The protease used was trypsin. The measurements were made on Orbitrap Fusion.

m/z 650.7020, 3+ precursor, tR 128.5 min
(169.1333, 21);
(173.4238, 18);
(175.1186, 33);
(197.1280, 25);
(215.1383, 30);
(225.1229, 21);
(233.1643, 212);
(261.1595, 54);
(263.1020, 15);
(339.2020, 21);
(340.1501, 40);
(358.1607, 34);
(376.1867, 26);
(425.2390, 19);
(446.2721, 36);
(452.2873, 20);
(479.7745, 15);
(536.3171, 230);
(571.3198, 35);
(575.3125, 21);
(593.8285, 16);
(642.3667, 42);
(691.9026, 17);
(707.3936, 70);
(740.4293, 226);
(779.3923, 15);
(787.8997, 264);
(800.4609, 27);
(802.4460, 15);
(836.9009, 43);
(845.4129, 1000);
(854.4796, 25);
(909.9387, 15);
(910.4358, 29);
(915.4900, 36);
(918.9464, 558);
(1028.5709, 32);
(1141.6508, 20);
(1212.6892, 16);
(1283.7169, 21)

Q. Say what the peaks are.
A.
- y1, 175.1186
- a2, 215.1383
- b2-18, 225.1229
- b3-18, 340.1501
- b3, 358.1607
- y5, 571.3198
- y12^2, 642.3667
- y13^2, 691.9026
- y14^2, 740.4293
- y7, 800.4609
- y16^2, 854.4796
- y8, 915.4900
- y9, 1028.5709
- y10, 1141.6508
- y11, 1212.6892
- y12, 1283.7169

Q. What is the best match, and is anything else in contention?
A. {"ELDIPVAALLDTKGPEIR": "99%"}

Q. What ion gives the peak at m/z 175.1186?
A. m/z 175.1186 is identified as y1, representing the last residue (R), charge 1+.

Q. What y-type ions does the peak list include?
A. y1, y5, y7, y8, y9, y10, y11, y12, y13, y14 and y16.